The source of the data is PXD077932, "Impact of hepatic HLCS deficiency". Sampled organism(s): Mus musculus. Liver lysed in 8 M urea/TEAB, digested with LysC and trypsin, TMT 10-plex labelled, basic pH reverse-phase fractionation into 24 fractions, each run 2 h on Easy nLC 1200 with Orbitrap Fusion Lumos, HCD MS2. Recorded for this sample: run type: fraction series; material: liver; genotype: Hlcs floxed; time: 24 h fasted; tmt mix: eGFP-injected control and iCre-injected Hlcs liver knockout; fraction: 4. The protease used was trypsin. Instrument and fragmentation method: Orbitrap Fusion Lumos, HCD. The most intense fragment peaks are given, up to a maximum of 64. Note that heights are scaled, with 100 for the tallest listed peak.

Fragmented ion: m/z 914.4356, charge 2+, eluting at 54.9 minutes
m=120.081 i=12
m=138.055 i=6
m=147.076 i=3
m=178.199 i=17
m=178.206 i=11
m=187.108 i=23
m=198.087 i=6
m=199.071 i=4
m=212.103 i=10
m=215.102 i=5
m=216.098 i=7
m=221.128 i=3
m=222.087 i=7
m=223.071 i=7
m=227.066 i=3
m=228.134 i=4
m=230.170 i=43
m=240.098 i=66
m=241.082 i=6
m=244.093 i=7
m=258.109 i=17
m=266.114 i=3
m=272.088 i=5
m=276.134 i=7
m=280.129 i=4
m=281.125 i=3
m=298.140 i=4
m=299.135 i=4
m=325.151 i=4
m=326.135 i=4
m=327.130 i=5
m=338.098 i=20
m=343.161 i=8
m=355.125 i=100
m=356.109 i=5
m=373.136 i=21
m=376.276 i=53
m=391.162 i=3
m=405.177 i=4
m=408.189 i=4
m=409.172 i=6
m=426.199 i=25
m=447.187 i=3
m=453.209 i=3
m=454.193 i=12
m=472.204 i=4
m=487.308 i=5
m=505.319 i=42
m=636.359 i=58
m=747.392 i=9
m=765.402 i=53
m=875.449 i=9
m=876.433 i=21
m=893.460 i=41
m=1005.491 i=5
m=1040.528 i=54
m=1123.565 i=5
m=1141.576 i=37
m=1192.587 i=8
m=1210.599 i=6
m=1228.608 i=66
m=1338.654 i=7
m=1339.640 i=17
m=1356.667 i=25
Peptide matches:
#1 EQDVQSTFQEMEK[+229.1629] | 0.99
Elemental formula: C74[13C]4H123N18[15N]O29S
Theoretical neutral mass: 1826.8559 Da
Explained intensity: 82%
Bond coverage: 11 of 12
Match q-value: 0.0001
Species: Mus musculus
Stretches of unproven order: E1-Q2
Marked peaks: Imm-F at 120.081 | int(DV-28) at 187.108 | int(QS-18) at 198.087 | int(DV) at 215.102 | int(QS) at 216.098 | int(VQ) at 228.134 | whole tag at 230.170 | b2-18 at 240.098 | b2-17 at 241.082 | int(QD) at 244.093 | b2 at 258.109 | int(FQ) at 276.134 | int(QDV) at 343.161 | b3-18 at 355.125 | b3-17 at 356.109 | b3 at 373.136 | y1 at 376.276 | int(FQE) at 405.177 | b4-18 at 454.193 | b4 at 472.204 | y2-18 at 487.308 | y2 at 505.319 | y3 at 636.359 | y4-18 at 747.392 | y4 at 765.402 | y5-18 at 875.449 | y5-17 at 876.433 | y5 at 893.460 | y6 at 1040.528 | y7-18 at 1123.565 | y7 at 1141.576 | y8-18 at 1210.599 | y8 at 1228.608 | y9-18 at 1338.654 | y9-17 at 1339.640 | y9 at 1356.667